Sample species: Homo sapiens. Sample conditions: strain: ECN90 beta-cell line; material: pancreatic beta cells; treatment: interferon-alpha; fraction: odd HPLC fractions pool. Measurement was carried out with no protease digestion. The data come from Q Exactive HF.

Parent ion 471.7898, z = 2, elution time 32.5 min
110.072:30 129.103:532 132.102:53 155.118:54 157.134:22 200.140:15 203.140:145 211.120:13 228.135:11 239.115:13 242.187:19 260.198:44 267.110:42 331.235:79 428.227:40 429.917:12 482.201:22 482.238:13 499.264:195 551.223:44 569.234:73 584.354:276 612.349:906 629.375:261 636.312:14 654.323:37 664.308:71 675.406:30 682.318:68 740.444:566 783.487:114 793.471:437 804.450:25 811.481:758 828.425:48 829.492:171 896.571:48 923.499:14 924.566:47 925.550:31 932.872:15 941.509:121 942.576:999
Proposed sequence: ARAEAIKAL
Probability: 0.99
Next best: n/a
Mods: none
Chemical formula: C41H75N13O12
Theoretical neutral mass: 941.5658 Da
Bond coverage: 5 of 8
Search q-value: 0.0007
Protein: Large ribosomal subunit protein eL29 (RPL29, P47914)
Measured neutral mass: 941.565 Da
Residues whose order the peaks leave open: A1-E4
Ion assignments:
132.10  y1
200.14  int KA
203.14  y2
211.12  b2-17
242.19  int IK
331.24  y3
428.23  b4
482.24  b5-17
499.26  b5
584.35  a6
612.35  b6
740.44  b7
783.49  a8
793.47  b8-18
811.48  b8
942.58  prec
Another precursor seems to contribute: HESGASIKI, charge 2, m/z 471.26; its peaks: y2 260.20, b2 267.11, b5 482.20, b6 569.23, y7 675.41, b7 682.32, y8 804.45